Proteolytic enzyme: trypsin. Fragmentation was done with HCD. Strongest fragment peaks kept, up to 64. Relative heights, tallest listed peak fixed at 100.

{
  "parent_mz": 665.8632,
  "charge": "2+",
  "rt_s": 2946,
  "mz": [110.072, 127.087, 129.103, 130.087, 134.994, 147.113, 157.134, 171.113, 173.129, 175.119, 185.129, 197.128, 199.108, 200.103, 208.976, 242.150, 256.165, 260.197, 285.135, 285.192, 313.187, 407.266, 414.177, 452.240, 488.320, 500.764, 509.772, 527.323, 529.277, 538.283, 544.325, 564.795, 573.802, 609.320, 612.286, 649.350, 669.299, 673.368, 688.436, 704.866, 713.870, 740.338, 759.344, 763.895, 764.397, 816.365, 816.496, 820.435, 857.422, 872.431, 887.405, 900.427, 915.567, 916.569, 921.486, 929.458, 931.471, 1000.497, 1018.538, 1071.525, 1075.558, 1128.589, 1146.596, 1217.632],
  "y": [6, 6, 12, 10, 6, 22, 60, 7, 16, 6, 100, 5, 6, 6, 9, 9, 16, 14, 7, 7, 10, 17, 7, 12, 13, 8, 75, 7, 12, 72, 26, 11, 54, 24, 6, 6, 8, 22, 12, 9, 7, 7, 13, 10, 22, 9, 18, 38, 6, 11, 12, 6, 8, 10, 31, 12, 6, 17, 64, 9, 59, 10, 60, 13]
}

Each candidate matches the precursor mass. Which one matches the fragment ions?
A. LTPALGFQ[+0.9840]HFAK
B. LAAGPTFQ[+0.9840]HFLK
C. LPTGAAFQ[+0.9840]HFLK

B - LAAGPTFQ[+0.9840]HFLK. Matching b and y ions: 3 for A, 19 for B and 9 for C.

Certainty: near certain
What each peak is:
ion	m/z
H immonium	110.072
y1-H2O	129.103
y1-NH3	130.087
y1	147.113
a2	157.134
int PT-CO	171.113
b2	185.129
int PT	199.108
int AAG	200.103
b3	256.165
y2	260.197
int HF	285.135
a4	285.192
b4	313.187
y3	407.266
int FQ[+0.9840]H	414.177
y7-H2O++	452.240
y8-H2O++	500.764
y8++	509.772
y9-H2O++	529.277
y9++	538.283
y4	544.325
y10-H2O++	564.795
y10++	573.802
y11++	609.320
y5	673.368
int PTFQ[+0.9840]HF	759.344
y6	820.435
y7	921.486
y8	1018.538
b10	1071.525
y9	1075.558
y10-H2O	1128.589
y10	1146.596
y11	1217.632